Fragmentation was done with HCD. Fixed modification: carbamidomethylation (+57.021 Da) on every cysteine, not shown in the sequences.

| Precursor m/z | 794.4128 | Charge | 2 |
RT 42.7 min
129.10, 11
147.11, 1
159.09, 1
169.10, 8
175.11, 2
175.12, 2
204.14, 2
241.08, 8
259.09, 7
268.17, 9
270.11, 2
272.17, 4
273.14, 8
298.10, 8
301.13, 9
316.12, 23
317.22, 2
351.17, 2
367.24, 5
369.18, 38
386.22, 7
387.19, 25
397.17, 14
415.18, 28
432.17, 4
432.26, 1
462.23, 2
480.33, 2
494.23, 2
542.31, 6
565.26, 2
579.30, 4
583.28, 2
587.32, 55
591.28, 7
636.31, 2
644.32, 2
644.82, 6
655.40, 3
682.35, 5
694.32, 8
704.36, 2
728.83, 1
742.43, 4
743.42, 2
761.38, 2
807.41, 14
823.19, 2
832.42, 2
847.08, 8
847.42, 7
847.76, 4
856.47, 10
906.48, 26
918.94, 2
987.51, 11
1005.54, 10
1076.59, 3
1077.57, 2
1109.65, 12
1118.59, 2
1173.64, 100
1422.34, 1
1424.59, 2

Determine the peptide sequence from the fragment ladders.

In neutral form, the 2+ precursor at m/z 794.4128 has a mass of 1586.811 Da.

y ladder from the C-terminus, baseline water + proton = 19.018:
y1 175.12: +156.10 = R
y 432.26: +257.14 = possibly E + K, or R + T (order not shown)
y 579.30: +147.04 = M(+15.99)
y 694.32: +115.02 = D
y 807.41: +113.09 = L/I
y 906.48: +99.07 = V
y 1005.54: +99.06 = V
y 1076.59: +71.05 = A
y 1173.64: +97.05 = P
Remainder from the last y ion to MH+: 414.18 = a gap (residues unknown)

Reading the b ions from the N-terminus, with a proton (1.007) as the start:
b2 259.09: +258.08 = tentatively E + E
b3 316.12: +57.03 = G
b4 415.18: +99.06 = V
b6 583.28: +168.10 = possibly A + P (order not shown)
b7 682.35: +99.07 = V

From these steps alone: {258.08}GVPAVVLDM(ox){257.14}R. L = Leu or Ile.

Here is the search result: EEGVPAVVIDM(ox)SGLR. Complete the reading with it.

258.08 = EE (calculated 258.085)
257.14 = SGL (calculated 257.138)
Calculated mass 1586.797 Da; observed 1586.811 Da.

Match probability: 0.99
Assigned peaks:
175.12 → y1
432.26 → y4
579.30 → y5
694.32 → y6
807.41 → y7
906.48 → y8
1005.54 → y9
1076.59 → y10
1173.64 → y11
587.32 → y11 2+
259.09 → b2
316.12 → b3
415.18 → b4
583.28 → b6
682.35 → b7
241.08 → b2-H2O
298.10 → b3-H2O
397.17 → b4-H2O
494.23 → b5-H2O
565.26 → b6-H2O
387.19 → a4
169.10 → int. PA
268.17 → int. VPA
367.24 → int. VPAV